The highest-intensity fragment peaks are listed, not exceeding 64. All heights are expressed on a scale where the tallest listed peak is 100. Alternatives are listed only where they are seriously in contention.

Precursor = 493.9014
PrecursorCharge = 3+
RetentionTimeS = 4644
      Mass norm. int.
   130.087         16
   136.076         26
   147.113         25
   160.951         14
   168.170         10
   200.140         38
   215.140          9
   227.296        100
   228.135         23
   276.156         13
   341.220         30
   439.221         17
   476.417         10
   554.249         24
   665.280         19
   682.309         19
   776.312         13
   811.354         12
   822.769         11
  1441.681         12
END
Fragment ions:
147.11,y1
276.16,y2
439.22,y3
554.25,y4
682.31,y5
811.35,y6
228.14,b2
341.22,b3
130.09,y1-NH3
665.28,y5-NH3
200.14,a2
136.08,imm. Y
Proposed sequence: NLIEQAEQDYEK (0.99)
Modifications: none | Monoisotopic mass: 1478.6889 Da | Cleavages seen: 8 of 11 | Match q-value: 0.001 | Neutral mass: 1478.682 Da | Residues whose order the peaks leave open: N1-L2, E4-A6

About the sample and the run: The biological source of the sample is Arabidopsis thaliana. The study tests whether the nine ATG8 isoforms of Arabidopsis thaliana have specialised functions, using a nonuple atg8 mutant complemented with single isoforms. Proximity labelling proteomics (TurboID fused to ATG8A or ATG8H, with TurboID alone as control) in seedlings under nitrogen starvation or control medium identifies isoform-specific interactors. Sample details: strain: Col-0; material: seedlings, 7-day-old; extract: streptavidin pull-down of biotinylated proteins, on-bead trypsin digest. Cleavage enzyme: trypsin. The mass spectrometer used was Orbitrap Exploris 480, with HCD as the fragmentation method.